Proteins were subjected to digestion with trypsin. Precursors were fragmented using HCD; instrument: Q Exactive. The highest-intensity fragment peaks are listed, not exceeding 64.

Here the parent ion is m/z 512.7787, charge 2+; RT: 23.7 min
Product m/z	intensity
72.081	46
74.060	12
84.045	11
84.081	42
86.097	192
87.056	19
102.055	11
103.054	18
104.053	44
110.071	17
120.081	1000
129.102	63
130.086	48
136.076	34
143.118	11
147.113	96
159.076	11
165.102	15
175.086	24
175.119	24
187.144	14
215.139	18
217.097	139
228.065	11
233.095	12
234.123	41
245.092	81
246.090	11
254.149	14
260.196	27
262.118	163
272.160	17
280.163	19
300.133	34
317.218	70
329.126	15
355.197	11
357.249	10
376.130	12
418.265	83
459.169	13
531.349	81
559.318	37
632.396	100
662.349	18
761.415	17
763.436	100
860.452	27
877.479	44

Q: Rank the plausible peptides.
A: FNMTLTGLK, probability 99%

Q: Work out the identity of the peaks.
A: 147.113: y(1); 260.196: y(2); 317.218: y(3); 418.265: y(4); 531.349: y(5); 632.396: y(6); 763.436: y(7); 877.479: y(8); 262.118: b(2); 129.102: y(1)-H2O; 130.086: y(1)-NH3; 860.452: y(8)-NH3; 245.092: b(2)-NH3; 376.130: b(3)-NH3; 234.123: a(2); 159.076: int. TG; 187.144: int. TL-CO; 215.139: int. TL; 233.095: int. MT; 246.090: int. NM; 254.149: int. LTG-H2O; 272.160: int. LTG; 74.060: Imm-T; 84.081: Imm-K-NH3; 86.097: Imm-L/I; 87.056: Imm-N; 104.053: Imm-M; 120.081: Imm-F